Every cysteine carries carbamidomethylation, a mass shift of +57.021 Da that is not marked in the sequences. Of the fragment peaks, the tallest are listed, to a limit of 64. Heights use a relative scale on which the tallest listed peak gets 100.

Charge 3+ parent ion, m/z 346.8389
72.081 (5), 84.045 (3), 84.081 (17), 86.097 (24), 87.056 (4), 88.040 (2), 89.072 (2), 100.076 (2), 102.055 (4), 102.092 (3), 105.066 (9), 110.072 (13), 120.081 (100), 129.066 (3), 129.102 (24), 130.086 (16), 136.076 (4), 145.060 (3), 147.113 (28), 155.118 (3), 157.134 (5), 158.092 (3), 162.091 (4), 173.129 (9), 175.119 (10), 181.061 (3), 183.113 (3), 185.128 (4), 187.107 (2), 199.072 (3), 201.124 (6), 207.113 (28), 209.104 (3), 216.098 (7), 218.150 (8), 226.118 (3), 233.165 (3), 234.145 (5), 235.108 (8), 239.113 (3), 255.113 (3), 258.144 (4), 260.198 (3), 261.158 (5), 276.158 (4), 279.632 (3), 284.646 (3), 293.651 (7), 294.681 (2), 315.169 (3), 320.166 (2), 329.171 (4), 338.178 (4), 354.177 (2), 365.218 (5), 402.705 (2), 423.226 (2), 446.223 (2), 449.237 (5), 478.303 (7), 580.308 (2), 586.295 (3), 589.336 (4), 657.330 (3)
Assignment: FSFAHTSNK
Certainty: 99%
PTMs: none
Monoisotopic mass: 1037.4930 Da
Intensity explained: 60%
Backbone bonds with an ion: 7 of 8
Measured neutral mass: 1037.495 Da
Peak identities: 147.113 [y1+], 261.158 [y2+], 449.237 [y4+], 586.295 [y5+], 293.651 [y5++], 657.330 [y6+], 329.171 [y6++], 402.705 [y7++], 446.223 [y8++], 235.108 [b2+], 129.102 [y1-H2O+], 130.086 [y1-NH3+], 284.646 [y5-H2O++], 320.166 [y6-H2O++], 207.113 [a2+], 354.177 [a3+], 209.104 [internal-AH], 239.113 [internal-HT], 84.081 [imm K-NH3], 87.056 [imm N], 110.072 [imm H], 120.081 [imm F]

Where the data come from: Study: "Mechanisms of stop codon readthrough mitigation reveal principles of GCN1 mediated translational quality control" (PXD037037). The study's record names Caenorhabditis elegans and Homo sapiens. Peptides were produced with trypsin as the protease. Setup: Q Exactive HF, HCD.